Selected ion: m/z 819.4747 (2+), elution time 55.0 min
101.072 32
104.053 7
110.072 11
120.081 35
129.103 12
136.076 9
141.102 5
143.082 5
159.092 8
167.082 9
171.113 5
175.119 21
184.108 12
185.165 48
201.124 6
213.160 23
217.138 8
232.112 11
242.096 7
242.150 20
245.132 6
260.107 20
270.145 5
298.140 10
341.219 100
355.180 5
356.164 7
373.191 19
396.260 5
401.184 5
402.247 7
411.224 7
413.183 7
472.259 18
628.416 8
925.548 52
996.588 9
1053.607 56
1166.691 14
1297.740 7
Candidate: VIQMIGAPAELLGAVR (confidence 0.99)
Modifications: none; Formula: C73H128N20O20S; Calculated monoisotopic mass: 1636.9334 Da; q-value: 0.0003; Order not fixed by the main ion series: V1-I2, P8-E10, G13-V15
Interpreted peaks: b(3) = 341.219 | y(11) = 1053.607 | y(9) = 925.548 | a(2) = 185.165 | imm. Q = 101.072 | b(2) = 213.160 | y(1) = 175.119 | int(QM) = 260.107 | int(IQ) = 242.150 | int(IQM) = 373.191 | b(4) = 472.259 | y(12) = 1166.691 | int(QM-CO) = 232.112 | int(PAE) = 298.140 | y(10) = 996.588 | int(MI-CO) = 217.138 | y(6) = 628.416 | y(13) = 1297.740 | imm. M = 104.053 | y(4) = 402.247 | int(PAEL) = 411.224 | int(MI) = 245.132 | int(IG) = 171.113

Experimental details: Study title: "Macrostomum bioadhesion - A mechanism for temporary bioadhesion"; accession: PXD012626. The sample is from Macrostomum lignano. The sample: strain: DV1. Proteolysis: trypsin. Fragmentation was carried out by HCD, with Q Exactive as the instrument.